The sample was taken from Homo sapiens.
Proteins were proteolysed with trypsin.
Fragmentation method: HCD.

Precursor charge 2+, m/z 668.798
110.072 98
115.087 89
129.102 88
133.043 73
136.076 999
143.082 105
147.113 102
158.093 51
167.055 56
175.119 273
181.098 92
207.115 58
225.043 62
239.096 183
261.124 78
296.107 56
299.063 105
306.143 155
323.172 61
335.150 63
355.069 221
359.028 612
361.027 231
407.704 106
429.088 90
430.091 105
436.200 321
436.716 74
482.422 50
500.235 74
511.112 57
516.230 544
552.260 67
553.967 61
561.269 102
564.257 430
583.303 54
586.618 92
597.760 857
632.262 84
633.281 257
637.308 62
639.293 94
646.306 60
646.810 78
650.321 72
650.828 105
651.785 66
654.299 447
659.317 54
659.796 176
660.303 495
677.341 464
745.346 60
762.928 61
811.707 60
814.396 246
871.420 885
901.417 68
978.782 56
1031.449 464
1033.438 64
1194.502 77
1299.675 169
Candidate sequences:
#1 AAYC(cam)GHLQTC(cam)R 0.99
Mods: carbamidomethylation on C4 and carbamidomethylation on C10
Intensity explained: 57%
Protein: Poly [ADP-ribose] polymerase tankyrase-2 (TNKS2, Q9H2K2)
Location: 440-450
Observed mass: 1335.581 Da
Assignments: y_1+ +R = 175.119, y_2+ +C(cam) = 335.150, y_3+ +T = 436.200, y_4+ +Q = 564.257, y_5+ +L = 677.341, y_6+ +H = 814.396, y_6++ = 407.704, y_7+ +G = 871.420, y_8+ +C(cam) = 1031.449, y_8++ = 516.230, y_9+ +Y = 1194.502, y_9++ = 597.760, y_10++ +A = 633.281, b_2+ +AA = 143.082, b_3+ +Y = 306.143, y_1-NH3+ = 158.093, a_2+ = 115.087, prec-H2O++ = 659.796, imm H = 110.072, imm C(cam) = 133.043, imm Y = 136.076